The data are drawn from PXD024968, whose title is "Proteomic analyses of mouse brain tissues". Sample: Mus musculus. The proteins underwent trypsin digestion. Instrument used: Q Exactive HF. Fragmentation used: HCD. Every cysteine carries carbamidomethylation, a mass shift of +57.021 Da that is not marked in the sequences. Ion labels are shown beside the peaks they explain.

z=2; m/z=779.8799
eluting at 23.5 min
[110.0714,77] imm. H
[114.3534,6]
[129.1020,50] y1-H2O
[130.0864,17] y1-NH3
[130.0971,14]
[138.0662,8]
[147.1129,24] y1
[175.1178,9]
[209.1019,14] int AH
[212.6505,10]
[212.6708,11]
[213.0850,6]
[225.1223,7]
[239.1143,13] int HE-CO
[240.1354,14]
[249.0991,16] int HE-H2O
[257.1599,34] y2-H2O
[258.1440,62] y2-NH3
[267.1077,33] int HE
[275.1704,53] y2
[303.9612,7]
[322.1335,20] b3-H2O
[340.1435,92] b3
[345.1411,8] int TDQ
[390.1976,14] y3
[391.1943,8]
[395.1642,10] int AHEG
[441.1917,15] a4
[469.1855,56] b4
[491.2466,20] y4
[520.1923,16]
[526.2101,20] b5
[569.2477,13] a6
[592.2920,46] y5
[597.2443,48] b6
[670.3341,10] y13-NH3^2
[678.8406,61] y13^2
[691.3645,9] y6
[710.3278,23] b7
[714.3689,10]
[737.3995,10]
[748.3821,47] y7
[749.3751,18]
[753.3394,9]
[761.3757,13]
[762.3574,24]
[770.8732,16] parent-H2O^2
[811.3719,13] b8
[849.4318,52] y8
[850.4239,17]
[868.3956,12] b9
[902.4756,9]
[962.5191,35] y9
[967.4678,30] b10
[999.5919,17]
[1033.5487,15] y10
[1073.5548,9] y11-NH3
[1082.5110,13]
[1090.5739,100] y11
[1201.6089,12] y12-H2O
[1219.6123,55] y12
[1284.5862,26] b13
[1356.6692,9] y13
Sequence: MAHEGALTGVTTDQK
Posterior probability: 0.99
PTMs: none
Chemical formula: C64H107N19O24S
Monoisotopic mass: 1557.7457 Da
Precursor mass error: -0.3 ppm
Explained intensity: 83%
Protein: Titin (Ttn, A2ASS6)
Species: Mus musculus
Order taken from the database: M1-A2